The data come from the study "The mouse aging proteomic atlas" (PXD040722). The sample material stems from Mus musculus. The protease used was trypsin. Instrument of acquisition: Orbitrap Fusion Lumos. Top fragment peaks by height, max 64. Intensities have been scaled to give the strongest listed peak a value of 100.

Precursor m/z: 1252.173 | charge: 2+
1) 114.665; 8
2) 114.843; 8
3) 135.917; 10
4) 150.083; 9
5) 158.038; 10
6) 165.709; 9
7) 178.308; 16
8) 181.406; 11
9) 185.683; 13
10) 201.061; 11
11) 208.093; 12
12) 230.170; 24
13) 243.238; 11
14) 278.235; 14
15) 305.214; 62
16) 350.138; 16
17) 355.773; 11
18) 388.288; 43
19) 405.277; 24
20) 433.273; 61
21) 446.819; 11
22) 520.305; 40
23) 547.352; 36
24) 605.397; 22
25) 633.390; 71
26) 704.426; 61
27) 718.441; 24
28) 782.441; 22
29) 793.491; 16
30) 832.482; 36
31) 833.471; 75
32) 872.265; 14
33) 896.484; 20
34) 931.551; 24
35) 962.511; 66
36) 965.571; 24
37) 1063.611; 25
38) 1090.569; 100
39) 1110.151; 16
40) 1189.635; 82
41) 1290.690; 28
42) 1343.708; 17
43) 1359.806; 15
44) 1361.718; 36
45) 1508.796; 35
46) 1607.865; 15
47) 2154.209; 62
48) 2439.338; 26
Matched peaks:
| m/z | ion |
|---|---|
| 350.138 | y3 |
| 782.441 | y4 |
| 896.484 | y5 |
| 433.273 | b1 |
| 520.305 | b2 |
| 633.390 | b3 |
| 704.426 | b4 |
| 833.471 | b5 |
| 962.511 | b6 |
| 1090.569 | b7 |
| 1189.635 | b8 |
| 1290.690 | b9 |
| 1361.718 | b10 |
| 1508.796 | b11 |
| 1607.865 | b12 |
| 2154.209 | b14 |
| 1343.708 | b10-H2O |
| 405.277 | a1 |
| 605.397 | a3 |
| 547.352 | internal NK(tmtpro) |
| 793.491 | internal FVNK(tmtpro) |
| 305.214 | intact tag |
Putative peptide: (tmtpro)-QSLAEEQVTAFVNK(tmtpro)P(ox)SM [55%]; or (tmtpro)-QSLAEEQVTAFVNK(tmtpro)PSM(ox) [40%]
Positional isomers that this scan does not fully resolve.
Protein: Junctophilin-1 (Jph1, Q9ET80)
Protein positions: 500-516
Taxon: Mus musculus